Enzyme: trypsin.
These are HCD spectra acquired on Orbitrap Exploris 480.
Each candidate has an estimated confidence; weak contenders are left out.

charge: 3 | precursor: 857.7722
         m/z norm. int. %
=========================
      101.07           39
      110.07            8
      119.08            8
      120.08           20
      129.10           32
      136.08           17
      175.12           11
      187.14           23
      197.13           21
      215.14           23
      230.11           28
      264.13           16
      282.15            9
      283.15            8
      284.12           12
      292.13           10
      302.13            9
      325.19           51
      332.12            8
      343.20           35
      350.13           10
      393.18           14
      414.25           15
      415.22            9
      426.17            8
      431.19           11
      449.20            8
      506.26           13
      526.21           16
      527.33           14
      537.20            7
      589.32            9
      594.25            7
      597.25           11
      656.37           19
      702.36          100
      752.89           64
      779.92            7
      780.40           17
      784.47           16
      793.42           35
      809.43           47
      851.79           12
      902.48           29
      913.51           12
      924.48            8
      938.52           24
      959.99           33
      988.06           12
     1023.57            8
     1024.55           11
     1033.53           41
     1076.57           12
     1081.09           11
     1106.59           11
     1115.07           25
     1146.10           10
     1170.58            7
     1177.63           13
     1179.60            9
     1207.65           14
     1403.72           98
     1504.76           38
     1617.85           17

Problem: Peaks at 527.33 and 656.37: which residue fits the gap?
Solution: Subtraction gives 129.04, which matches the residue mass of glutamate (E) (129.04).

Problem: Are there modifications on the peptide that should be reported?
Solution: No.

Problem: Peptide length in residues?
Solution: A total of 22 residues.

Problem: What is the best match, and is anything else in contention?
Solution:
* ITQYFDSVITPETYEKELAPAR [99%]

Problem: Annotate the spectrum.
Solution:
m/z 175.12: y1+
m/z 414.25: y4+
m/z 527.33: y5+
m/z 656.37: y6+
m/z 784.47: y7+
m/z 913.51: y8+
m/z 1076.57: y9+
m/z 1177.63: y10+
m/z 589.32: y10++
m/z 1403.72: y12+
m/z 702.36: y12++
m/z 1504.76: y13+
m/z 752.89: y13++
m/z 1617.85: y14+
m/z 809.43: y14++
m/z 902.48: y16++
m/z 959.99: y17++
m/z 1033.53: y18++
m/z 215.14: b2+
m/z 506.26: b4+
m/z 1170.58: y20-NH3++
m/z 197.13: b2-H2O+
m/z 325.19: b3-H2O+
m/z 187.14: a2+
m/z 230.11: TQ internal
m/z 264.13: QY-CO internal
m/z 284.12: DSV-H2O internal
m/z 292.13: QY internal
m/z 302.13: DSV internal
m/z 332.12: FDS-H2O internal
m/z 350.13: FDS internal
m/z 393.18: TQY internal
m/z 415.22: DSVI internal
m/z 426.17: YFD internal
m/z 449.20: FDSV internal
m/z 101.07: Q immonium
m/z 120.08: F immonium
m/z 136.08: Y immonium

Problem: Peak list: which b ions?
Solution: b2 and b4.